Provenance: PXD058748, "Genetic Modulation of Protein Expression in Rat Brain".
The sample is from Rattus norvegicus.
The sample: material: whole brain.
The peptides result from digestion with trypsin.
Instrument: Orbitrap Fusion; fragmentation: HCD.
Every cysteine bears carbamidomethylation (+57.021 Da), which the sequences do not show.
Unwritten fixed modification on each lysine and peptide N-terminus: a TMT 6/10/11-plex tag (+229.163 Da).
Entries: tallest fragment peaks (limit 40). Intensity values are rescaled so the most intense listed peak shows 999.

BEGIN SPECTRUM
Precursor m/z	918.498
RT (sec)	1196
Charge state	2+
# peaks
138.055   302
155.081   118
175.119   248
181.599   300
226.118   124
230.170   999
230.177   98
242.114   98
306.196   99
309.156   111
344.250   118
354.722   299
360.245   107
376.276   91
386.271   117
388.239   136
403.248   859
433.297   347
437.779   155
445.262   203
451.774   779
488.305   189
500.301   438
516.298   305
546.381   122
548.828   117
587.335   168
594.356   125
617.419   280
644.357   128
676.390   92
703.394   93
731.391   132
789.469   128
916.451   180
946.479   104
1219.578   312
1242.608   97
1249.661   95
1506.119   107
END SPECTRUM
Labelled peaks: tag ion = 230.170, y2 = 433.297, b12 = 1219.578, b4 = 516.298, y4 = 617.419, b3 = 445.262, a4 = 488.305, b5 = 587.335, b2 = 388.239, b7 = 731.391, y6 = 789.469, b6 = 644.357, y3 = 546.381, a2 = 360.245, b9 = 946.479, y11 = 1249.661, a7 = 703.394, y1 = 376.276
Top candidate: GTGAAGSSQTGDALGK (firm, 99%)
Mods: only the fixed ones
Calculated monoisotopic mass: 1834.9790 Da
Matched intensity: 44%
Bonds covered: 12 of 15
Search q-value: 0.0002
Source protein: Transcription factor 4 (Tcf4, Q62655)
Protein's organism: Rattus norvegicus
Observed mass: 1834.981 Da
Order taken from the database: G1-T2, S8-Q9, G11-D12